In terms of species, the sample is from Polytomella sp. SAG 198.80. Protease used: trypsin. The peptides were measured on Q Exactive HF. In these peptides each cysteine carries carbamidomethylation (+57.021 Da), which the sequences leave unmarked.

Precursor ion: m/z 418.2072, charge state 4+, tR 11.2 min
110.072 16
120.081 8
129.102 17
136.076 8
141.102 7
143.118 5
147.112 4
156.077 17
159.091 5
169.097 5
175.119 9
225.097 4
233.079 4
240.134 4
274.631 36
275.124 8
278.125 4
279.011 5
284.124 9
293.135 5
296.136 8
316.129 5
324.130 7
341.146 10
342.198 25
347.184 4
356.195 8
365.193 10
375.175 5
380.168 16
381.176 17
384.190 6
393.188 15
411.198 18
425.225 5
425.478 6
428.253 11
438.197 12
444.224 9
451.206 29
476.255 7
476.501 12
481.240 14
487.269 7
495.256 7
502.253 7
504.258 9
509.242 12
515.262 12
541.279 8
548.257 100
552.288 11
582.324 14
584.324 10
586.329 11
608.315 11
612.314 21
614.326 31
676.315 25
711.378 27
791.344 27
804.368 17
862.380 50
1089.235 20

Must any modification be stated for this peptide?
None.

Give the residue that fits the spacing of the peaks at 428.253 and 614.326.
It works out to 186.073, which fits tryptophan (W) (residue mass 186.079).

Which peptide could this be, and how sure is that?
VAKEWPPADGAPASHH - 0.99

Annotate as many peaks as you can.
Imm-H	110.072
b3-H2O++	141.102
a2	143.118
y1	156.077
Imm-W	159.091
internal PA	169.097
internal SH	225.097
internal APA	240.134
y5++	274.631
y2-H2O	275.124
internal ASH-H2O	278.125
internal PAD	284.124
y2	293.135
internal ASH	296.136
internal EW	316.129
internal PADG	341.146
b6-H2O++	347.184
b6++	356.195
y3	380.168
internal PPAD	381.176
internal PASH	393.188
b4	428.253
internal PPADG	438.197
internal KEW	444.224
y4	451.206
internal AKEW	515.262
internal KEWP	541.279
y5	548.257
b5	614.326
y7	676.315
b6	711.378
y8	791.344
y9	862.380

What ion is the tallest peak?
Identity of m/z 548.257: y5 - the last 5 residues (PASHH), charge 1+.